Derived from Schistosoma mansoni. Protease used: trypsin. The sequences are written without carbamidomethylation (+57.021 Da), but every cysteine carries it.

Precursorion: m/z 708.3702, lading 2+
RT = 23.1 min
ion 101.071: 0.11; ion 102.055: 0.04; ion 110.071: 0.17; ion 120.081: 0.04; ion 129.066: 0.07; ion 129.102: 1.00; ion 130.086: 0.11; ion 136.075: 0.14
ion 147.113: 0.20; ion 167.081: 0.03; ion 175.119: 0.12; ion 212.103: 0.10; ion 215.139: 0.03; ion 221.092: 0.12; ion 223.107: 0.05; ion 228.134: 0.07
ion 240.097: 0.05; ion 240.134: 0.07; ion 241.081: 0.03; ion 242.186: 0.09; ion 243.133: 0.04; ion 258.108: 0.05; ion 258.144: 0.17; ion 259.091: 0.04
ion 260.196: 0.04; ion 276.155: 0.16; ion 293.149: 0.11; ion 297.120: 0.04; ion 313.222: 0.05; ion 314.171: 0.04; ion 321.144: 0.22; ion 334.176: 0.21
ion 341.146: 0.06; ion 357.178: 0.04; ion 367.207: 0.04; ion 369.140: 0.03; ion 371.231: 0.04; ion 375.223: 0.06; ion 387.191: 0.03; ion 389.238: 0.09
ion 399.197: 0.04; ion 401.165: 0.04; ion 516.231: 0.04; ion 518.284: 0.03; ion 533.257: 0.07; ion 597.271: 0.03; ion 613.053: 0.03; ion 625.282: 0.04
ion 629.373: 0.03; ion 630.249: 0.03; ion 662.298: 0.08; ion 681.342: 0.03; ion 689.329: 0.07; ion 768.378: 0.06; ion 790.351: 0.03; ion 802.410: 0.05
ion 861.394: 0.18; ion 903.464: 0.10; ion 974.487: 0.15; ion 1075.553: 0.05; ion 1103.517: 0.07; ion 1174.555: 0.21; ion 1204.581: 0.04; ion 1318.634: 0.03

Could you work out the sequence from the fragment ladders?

Precursor at m/z 708.3702 and 2+, hence neutral mass 1414.726 Da.

Here is the y series, read from the C-terminus and starting from water plus a proton (19.018):
y1 147.113: +128.095 = K
y2 276.155: +129.042 = E
y4 533.257: +257.102 = tentatively A + W, or C(+57.02) + P, or E + Q, order unknown
y5 662.298: +129.041 = E
y6 790.351: +128.053 = Q
y7 861.394: +71.043 = A
y8 974.487: +113.093 = L/I
y9 1103.517: +129.030 = E
y10 1174.555: +71.038 = A
From the final y ion to the whole peptide (MH+): 241.18 = tentatively K + L/I, order unknown

Beginning at a proton (1.007), read the b ions from the N-terminus:
b2 242.186: +241.179 = tentatively K + L/I, order unknown
b3 313.222: +71.036 = A

Sequence with mass gaps: [gap 241.179]AELAQE[gap 257.102]EK. L = Leu or Ile.

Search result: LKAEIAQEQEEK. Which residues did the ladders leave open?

The gap of 241.179 is LK, calculated 241.179.
The gap of 257.102 is QE, calculated 257.101.
Peptide mass: 1414.730 Da (calculated).

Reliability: firm, 99%
Interpreted peaks: y(1) at 147.113, y(2) at 276.155, y(4) at 533.257, y(5) at 662.298, y(6) at 790.351, y(7) at 861.394, y(8) at 974.487, y(9) at 1103.517, y(10) at 1174.555, b(2) at 242.186, b(3) at 313.222, y(1)-H2O at 129.102, y(1)-NH3 at 130.086, y(2)-H2O at 258.144, y(3)-H2O at 387.191, y(4)-NH3 at 516.231, AEI internal at 314.171, immonium Q at 101.071, immonium E at 102.055